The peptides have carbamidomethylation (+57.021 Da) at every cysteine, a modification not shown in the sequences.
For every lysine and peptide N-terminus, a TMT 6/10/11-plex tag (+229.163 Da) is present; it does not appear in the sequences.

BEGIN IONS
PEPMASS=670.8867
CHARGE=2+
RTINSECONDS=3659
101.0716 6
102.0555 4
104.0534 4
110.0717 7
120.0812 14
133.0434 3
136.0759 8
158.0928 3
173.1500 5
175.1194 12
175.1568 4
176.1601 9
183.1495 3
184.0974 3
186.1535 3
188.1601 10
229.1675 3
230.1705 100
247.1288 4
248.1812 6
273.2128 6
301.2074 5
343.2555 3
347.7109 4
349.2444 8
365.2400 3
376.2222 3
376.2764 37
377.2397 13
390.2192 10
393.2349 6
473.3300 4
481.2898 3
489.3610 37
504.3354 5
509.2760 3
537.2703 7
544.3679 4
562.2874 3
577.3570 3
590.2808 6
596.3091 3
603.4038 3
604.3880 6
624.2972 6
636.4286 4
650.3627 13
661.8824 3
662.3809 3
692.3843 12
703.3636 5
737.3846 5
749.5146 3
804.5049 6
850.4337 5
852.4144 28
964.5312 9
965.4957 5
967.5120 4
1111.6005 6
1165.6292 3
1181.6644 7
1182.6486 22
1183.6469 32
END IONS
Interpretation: FCSLDLK, 95%
Molecular formula: C55[13C]8H103N11[15N]2O16S | Calculated monoisotopic mass: 1339.7576 Da | Precursor mass error: +1.0 ppm | Explained intensity: 51% | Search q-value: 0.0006 | Order not shown by the fragments: none
Assigned peaks: 376.2764 = y1+, 489.3610 = y2+, 604.3880 = y3+, 804.5049 = y5+, 964.5312 = y6+, 377.2397 = b1+, 537.2703 = b2+, 624.2972 = b3+, 737.3846 = b4+, 852.4144 = b5+, 965.4957 = b6+, 349.2444 = a1+, 509.2760 = a2+, 596.3091 = a3+, 661.8824 = precursor-H2O++, 120.0812 = F immonium, 133.0434 = C(cam) immonium, 230.1705 = whole tag, 662.3809 = precursor-H2O++ isotope

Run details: organism=Oreochromis niloticus niloticus. Experimental condition: fraction: 5. The proteins were cleaved with trypsin. Peptides were fragmented with HCD and the spectra were recorded on Q Exactive.